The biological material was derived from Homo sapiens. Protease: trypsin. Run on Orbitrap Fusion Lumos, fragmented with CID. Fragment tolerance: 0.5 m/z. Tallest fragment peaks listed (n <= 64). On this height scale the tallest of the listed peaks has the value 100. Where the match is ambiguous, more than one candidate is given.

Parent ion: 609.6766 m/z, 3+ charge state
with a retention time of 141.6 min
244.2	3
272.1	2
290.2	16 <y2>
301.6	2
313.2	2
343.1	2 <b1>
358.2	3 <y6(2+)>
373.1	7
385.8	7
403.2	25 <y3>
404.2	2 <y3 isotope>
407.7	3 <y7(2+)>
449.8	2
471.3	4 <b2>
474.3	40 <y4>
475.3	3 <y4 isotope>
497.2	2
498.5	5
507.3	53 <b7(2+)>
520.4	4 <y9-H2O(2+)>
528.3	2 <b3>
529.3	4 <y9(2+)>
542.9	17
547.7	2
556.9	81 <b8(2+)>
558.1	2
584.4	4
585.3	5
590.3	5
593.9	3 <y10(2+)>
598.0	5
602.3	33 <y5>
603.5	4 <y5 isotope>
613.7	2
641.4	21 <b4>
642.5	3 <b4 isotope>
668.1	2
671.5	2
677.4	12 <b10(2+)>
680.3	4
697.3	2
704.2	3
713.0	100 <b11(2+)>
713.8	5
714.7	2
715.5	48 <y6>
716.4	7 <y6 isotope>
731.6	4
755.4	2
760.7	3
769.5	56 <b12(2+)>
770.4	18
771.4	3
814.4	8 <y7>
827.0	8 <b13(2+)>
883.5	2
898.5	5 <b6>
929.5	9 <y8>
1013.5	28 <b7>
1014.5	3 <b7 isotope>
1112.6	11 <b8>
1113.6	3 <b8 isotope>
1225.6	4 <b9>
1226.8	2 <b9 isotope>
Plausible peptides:
1. (tmt)-LQGLEQDVLQAIDR, very strong
Mods: a TMT 6/10/11-plex tag on the N-terminus | Theoretical neutral mass: 1826.0101 Da | Mass error: -1.1 ppm | Share of listed intensity explained: 83% | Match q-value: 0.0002 | Measured neutral mass: 1826.008 Da | Order not shown by the fragments: none